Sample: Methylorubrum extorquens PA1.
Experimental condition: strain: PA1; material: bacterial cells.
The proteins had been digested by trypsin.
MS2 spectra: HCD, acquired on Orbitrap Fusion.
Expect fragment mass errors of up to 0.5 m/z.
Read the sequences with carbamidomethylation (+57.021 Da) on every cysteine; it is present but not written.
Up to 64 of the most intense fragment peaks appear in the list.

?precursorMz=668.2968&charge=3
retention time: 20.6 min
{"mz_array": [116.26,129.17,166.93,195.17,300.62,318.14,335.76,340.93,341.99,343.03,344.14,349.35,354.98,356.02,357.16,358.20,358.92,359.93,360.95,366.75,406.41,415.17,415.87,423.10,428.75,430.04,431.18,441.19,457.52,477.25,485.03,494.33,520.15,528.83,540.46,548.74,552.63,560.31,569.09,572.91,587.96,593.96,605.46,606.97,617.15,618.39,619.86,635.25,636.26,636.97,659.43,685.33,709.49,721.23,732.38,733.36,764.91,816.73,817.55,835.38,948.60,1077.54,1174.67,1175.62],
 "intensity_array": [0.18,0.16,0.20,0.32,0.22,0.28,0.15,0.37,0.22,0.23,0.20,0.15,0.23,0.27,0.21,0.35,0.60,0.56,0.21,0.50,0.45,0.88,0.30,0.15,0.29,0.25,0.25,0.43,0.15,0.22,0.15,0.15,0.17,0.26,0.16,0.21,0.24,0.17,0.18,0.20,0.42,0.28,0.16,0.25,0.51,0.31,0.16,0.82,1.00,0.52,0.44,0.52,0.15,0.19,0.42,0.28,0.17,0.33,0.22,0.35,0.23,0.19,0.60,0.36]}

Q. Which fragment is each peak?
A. 477.25 [y4]; 721.23 [y6 +DE]; 835.38 [y7 +N]; 948.60 [y8 +L]; 1077.54 [y9 +E]; 1174.67 [y10 +P]; 587.96 [y10++]; 636.26 [y11++ +P]; 195.17 [b2 +GH]; 635.25 [b6]; 318.14 [b6++]; 732.38 [b7 +P]; 366.75 [b7++]; 415.17 [b8++ +P]; 129.17 [y1-H2O]; 1175.62 [y10 isotope]

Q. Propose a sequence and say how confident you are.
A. GHPNNDPPPELNDENSEK
Conf.: 99%

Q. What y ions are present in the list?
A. y4, y6, y7, y8, y9, y10 and y11.

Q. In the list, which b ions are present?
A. b2, b6, b7 and b8.

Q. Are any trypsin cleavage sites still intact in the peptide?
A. Missed sites: 0.